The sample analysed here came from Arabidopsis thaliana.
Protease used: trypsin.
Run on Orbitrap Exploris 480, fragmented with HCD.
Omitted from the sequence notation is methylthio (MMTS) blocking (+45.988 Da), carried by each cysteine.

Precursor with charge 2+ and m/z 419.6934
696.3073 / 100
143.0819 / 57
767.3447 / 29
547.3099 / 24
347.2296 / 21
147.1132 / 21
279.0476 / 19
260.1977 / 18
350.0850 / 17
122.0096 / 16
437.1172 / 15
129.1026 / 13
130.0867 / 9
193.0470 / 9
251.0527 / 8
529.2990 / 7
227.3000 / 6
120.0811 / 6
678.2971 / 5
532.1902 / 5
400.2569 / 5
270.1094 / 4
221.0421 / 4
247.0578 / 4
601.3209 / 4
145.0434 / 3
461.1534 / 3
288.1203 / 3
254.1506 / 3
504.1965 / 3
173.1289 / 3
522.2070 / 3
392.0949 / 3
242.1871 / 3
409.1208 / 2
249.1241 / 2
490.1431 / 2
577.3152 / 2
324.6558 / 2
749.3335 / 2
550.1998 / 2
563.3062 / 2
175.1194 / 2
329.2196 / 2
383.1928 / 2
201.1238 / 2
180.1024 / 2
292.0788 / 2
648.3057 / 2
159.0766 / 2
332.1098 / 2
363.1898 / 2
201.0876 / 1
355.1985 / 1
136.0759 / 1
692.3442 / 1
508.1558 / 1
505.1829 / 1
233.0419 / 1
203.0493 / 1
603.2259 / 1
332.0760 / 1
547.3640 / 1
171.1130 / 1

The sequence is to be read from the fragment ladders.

The precursor at m/z 419.6934, charge 2+, has a neutral mass of 837.372 Da.

Take water plus a proton (19.018) as the start and read the y series from the C-terminus:
y1 147.1132: +128.0954 = K
y2 260.1977: +113.0845 = L/I
y3 347.2296: +87.0319 = S
y5 547.3099: +200.0803 = a gap (could be A + E, in either order)
y6 696.3073: +148.9974 = C(+45.99)
y7 767.3447: +71.0374 = A
Difference between MH+ and the last y ion: 71.03 = A

b series, read from the N-terminus, starting from a proton (1.007):
b2 143.0819: +142.0746 = a gap consistent with A + A
b3 292.0788: +148.9969 = C(+45.99)

What the steps support is AAC[200.0803 Da]SLK; they leave the rest open. L is written for L/I.

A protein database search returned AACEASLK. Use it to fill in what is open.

- EA: calculated 200.080, observed 200.0803
Its calculated mass is 837.372 Da, and the precursor gives 837.372.

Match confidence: 99%
Marked peaks: 129.1026 = y1-H2O | 130.0867 = y1-NH3 | 143.0819 = b2 | 147.1132 = y1 | 159.0766 = int(AS) | 193.0470 = int(AC-CO) | 201.0876 = int(EA) | 201.1238 = y4-NH3++ | 221.0421 = int(AC) | 242.1871 = y2-H2O | 251.0527 = int(CE-CO) | 260.1977 = y2 | 270.1094 = int(EAS-H2O) | 279.0476 = int(CE) | 288.1203 = int(EAS) | 292.0788 = b3 | 329.2196 = y3-H2O | 332.0760 = int(ACE-H2O) | 347.2296 = y3 | 350.0850 = int(ACE) | 400.2569 = y4-H2O | 437.1172 = int(CEAS) | 529.2990 = y5-H2O | 547.3099 = y5 | 678.2971 = y6-H2O | 696.3073 = y6 | 749.3335 = y7-H2O | 767.3447 = y7